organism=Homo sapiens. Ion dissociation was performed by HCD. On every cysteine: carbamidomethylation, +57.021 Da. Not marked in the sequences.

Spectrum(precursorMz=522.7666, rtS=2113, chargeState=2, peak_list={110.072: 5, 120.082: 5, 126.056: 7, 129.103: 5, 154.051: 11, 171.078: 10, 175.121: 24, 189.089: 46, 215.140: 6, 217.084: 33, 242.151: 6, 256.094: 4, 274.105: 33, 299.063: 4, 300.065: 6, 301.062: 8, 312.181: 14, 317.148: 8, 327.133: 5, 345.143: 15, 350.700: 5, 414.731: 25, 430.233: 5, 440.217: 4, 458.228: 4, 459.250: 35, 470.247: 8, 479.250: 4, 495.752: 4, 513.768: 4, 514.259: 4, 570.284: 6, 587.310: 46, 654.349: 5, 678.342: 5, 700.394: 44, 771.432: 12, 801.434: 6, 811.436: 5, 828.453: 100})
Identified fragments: 175.121 [y1 +R], 312.181 [y2 +H], 459.250 [y3 +F], 587.310 [y4 +Q], 700.394 [y5 +L], 350.700 [y5++], 771.432 [y6 +A], 828.453 [y7 +G], 414.731 [y7++], 479.250 [y8++ +E], 217.084 [b2 +SE], 274.105 [b3 +G], 345.143 [b4 +A], 458.228 [b5 +L], 570.284 [y4-NH3], 470.247 [y8-H2O++], 256.094 [b3-H2O], 327.133 [b4-H2O], 440.217 [b5-H2O], 189.089 [a2], 317.148 [a4], 430.233 [a5], 513.768 [precursor-H2O++], 514.259 [precursor-NH3++], 242.151 [LQ internal], 110.072 [immonium H], 120.082 [immonium F]
Possible peptides: {"SEGALQFHR": 0.99}
Modifications: none; Elemental formula: C45H69N15O14; Theoretical neutral mass: 1043.5148 Da; Error: +3.6 ppm; Share of listed intensity explained: 86%; Backbone bonds with an ion: 8 of 8; Protein: Vasoactive intestinal polypeptide receptor 2 (VIPR2, P41587); Residues: 415-423; Taxon: Homo sapiens